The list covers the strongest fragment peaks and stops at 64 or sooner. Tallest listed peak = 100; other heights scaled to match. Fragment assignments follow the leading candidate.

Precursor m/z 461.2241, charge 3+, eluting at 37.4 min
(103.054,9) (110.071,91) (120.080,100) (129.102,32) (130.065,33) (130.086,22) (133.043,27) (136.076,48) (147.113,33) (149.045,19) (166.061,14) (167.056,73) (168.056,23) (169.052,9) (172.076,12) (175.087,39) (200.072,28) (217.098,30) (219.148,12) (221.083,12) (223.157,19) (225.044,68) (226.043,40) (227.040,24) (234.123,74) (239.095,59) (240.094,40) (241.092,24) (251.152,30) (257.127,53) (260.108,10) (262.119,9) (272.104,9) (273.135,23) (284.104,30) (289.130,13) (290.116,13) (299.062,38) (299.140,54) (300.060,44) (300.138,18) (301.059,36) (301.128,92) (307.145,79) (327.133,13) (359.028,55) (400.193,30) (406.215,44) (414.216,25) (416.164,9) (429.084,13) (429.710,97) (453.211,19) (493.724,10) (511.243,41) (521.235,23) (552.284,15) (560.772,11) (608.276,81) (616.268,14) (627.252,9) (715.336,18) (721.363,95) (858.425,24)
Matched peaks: y1 147.113, y2 307.145, y3 406.215, y4 521.235, y5 608.276, y6 721.363, y7 858.425, y7++ 429.710, y8++ 511.243, y9++ 560.772, b2 262.119, y1-H2O 129.102, y1-NH3 130.086, y2-NH3 290.116, a2 234.123, internal-YHL 414.216, internal-HLSD 453.211, Imm-H 110.071, Imm-F 120.080, Imm-C(cam) 133.043, Imm-Y 136.076
Top hit: NFVYHLSDVC(cam)K, 99%
Chemical formula: C62H92N16O18S
Calculated mass: 1380.6496 Da
Mass error: +0.6 ppm
Intensity explained: 45%
Bonds covered: 9 of 10
From protein: Immunoglobulin J chain (Jchain, P01592)
Measured neutral mass: 1380.650 Da
Residues whose order the peaks leave open: N1-F2

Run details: The sample analysed here came from Mus musculus. The study asks which proteins on plasma-derived exosomes may relate to exosome clearance, which is delayed in mice lacking macrophages. Exosomes from the plasma of macrophage-depleted mice and of untreated control mice were compared by proteomics, with three samples per group. Recorded for this sample: material: plasma-derived exosomes; treatment: macrophage depletion. Digested with trypsin. Acquisition was done on Q Exactive.